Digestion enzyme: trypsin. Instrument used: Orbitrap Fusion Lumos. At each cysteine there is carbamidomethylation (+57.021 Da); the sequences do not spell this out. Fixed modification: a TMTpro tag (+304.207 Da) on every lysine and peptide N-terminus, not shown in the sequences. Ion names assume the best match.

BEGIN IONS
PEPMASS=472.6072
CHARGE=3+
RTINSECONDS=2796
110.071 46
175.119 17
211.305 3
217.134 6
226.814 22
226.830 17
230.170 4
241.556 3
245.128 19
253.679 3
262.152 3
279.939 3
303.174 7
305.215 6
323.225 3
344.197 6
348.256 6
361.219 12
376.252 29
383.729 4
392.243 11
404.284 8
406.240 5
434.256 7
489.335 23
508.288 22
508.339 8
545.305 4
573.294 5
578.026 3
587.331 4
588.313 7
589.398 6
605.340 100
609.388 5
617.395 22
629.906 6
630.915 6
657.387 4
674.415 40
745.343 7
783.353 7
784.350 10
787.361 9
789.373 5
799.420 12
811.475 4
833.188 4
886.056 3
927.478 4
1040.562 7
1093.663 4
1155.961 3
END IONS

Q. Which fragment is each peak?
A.
* 175.119 = y1
* 262.152 = y2
* 361.219 = y3
* 508.288 = y4
* 605.340 = y5
* 303.174 = y5(2+)
* 799.420 = y7
* 927.478 = y8
* 1040.562 = y9
* 376.252 = b1
* 489.335 = b2
* 617.395 = b3
* 674.415 = b4
* 811.475 = b5
* 406.240 = b5(2+)
* 245.128 = y2-NH3
* 344.197 = y3-NH3
* 587.331 = y5-H2O
* 588.313 = y5-NH3
* 657.387 = b4-NH3
* 348.256 = a1
* 589.398 = a3
* 110.071 = imm(H)
* 305.215 = cleaved tag

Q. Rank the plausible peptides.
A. ALQGHPFVSR, 0.99